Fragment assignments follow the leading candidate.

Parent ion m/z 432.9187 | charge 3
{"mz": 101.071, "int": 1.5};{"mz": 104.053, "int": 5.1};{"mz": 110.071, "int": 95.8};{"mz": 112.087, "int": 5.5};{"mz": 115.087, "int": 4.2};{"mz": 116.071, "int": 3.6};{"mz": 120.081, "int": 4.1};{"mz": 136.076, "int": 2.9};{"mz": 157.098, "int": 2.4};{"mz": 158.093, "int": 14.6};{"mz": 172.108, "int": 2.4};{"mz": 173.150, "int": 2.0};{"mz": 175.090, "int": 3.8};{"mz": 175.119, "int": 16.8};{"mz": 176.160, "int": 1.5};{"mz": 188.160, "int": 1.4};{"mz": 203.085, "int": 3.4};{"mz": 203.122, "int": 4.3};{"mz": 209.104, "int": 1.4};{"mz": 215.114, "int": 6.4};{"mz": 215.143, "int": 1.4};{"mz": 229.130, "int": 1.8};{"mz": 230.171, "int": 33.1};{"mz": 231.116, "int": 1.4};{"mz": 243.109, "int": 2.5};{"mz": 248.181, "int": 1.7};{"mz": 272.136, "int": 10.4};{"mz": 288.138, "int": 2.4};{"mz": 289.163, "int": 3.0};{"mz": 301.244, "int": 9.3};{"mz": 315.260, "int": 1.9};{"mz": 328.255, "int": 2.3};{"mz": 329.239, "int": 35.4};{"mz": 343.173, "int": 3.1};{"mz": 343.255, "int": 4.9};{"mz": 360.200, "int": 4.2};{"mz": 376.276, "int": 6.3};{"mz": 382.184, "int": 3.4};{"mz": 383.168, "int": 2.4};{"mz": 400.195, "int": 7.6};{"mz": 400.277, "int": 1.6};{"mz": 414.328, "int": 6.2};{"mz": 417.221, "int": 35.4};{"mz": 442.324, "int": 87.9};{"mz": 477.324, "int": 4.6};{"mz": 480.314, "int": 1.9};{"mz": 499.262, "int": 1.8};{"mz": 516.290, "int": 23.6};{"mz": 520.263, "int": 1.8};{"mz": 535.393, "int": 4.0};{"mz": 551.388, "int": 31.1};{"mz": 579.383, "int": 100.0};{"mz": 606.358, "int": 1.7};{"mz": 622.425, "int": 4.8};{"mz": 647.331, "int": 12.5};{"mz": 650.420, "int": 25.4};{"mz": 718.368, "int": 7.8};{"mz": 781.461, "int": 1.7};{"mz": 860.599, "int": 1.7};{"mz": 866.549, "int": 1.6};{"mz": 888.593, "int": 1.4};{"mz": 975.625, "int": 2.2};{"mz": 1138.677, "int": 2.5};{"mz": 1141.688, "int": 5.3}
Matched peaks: y(1) +R 175.119, y(3) +GG 289.163, y(4) +A 360.200, y(5) +G 417.221, y(6) +V 516.290, y(7) +M 647.331, y(8) +A 718.368, b(1) +(tmt)-V 329.239, b(2) +L 442.324, b(3) +H 579.383, b(4) +A 650.420, b(5) +M 781.461, y(1)-NH3 158.093, y(2)-NH3 215.114, y(3)-NH3 272.136, y(4)-NH3 343.173, y(5)-NH3 400.195, y(6)-NH3 499.262, a(1) 301.244, a(2) 414.328, a(3) 551.388, a(4) 622.425, internal VG 157.098, internal AM-CO 175.090, internal AM 203.085, internal MV-CO 203.122, internal HA 209.104, internal MV 231.116, internal GAGG 243.109, internal MVG 288.138, Imm-M 104.053, Imm-H 110.071, Imm-R-NH3 112.087, cleaved tag 230.171
Putative IDs:
* (tmt)-VLHAMVGAGGR 99%
Error: +0.6 ppm; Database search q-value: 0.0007; Protein match: Kelch-like protein 26 (KLHL26, Q53HC5); Residues: 499-509; Observed mass: 1295.734 Da; Order not fixed by the main ion series: none

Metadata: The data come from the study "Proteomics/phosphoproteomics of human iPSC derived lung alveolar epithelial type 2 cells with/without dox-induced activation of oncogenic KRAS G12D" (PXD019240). Derived from Homo sapiens. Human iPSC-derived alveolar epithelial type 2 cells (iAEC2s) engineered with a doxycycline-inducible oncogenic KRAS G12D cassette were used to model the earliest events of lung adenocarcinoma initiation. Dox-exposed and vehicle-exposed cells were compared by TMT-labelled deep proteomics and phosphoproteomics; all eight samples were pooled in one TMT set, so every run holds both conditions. Experimental condition: strain: iPSC line with NKX2-1 GFP and SFTPC tdTomato reporters; material: iPSC-derived alveolar epithelial type 2 cells; genotype: doxycycline-inducible KRAS G12D in AAVS1; extract: whole proteome; tmt mix: doxycycline vs vehicle. Enzymatic digestion was performed using trypsin. Recorded on Q Exactive HF-X. The software merged each recognised isotope cluster into one peak at charge 1.